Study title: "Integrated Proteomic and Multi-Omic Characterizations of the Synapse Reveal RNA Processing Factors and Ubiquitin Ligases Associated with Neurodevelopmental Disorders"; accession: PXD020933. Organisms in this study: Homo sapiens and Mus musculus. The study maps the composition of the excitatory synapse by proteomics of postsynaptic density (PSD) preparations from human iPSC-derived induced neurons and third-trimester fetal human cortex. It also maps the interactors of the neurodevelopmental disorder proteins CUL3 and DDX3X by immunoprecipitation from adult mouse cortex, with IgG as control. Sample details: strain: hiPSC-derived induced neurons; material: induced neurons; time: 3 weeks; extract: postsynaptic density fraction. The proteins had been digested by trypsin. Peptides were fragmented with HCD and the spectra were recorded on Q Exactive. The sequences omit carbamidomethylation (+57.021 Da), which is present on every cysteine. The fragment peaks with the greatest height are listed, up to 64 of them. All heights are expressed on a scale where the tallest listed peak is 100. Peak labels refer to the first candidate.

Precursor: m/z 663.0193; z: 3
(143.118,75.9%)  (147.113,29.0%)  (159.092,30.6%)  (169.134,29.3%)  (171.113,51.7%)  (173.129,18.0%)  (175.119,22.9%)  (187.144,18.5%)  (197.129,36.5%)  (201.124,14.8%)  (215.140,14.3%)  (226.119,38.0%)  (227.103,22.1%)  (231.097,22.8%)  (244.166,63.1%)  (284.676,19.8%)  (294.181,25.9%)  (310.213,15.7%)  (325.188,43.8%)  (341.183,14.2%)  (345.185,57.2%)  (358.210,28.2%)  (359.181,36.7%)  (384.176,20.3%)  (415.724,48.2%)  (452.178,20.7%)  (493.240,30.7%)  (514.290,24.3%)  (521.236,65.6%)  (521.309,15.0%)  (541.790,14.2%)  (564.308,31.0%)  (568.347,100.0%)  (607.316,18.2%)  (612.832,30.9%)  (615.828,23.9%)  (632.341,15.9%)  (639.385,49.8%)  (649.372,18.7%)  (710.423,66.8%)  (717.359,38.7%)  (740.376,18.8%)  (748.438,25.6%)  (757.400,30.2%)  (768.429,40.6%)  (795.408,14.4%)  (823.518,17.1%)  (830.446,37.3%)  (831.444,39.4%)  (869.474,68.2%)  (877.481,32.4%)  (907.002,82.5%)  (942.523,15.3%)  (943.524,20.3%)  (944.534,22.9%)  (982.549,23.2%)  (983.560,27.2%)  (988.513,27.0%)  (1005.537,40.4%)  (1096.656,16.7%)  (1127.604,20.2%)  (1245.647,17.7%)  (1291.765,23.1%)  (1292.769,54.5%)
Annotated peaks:
  147.113 y1
  159.092 immonium W
  294.181 y2
  325.188 y5++
  521.309 y4
  607.316 y10-NH3++
  615.828 y10++
  632.341 y5-NH3
  649.372 y5
  740.376 b6-NH3
  748.438 y6
  757.400 b6
  877.481 y7
  988.513 y8-NH3
  1005.537 y8
Proposed sequence: WKQLSNPQQEVQNIFK
Chance of being right: 99%
Modifications: none
Theoretical neutral mass: 1986.0323 Da
Precursor mass error: +1.9 ppm
Neutral mass: 1986.036 Da
Order not fixed by the main ion series: W1-N6, P7-Q8, N13-I14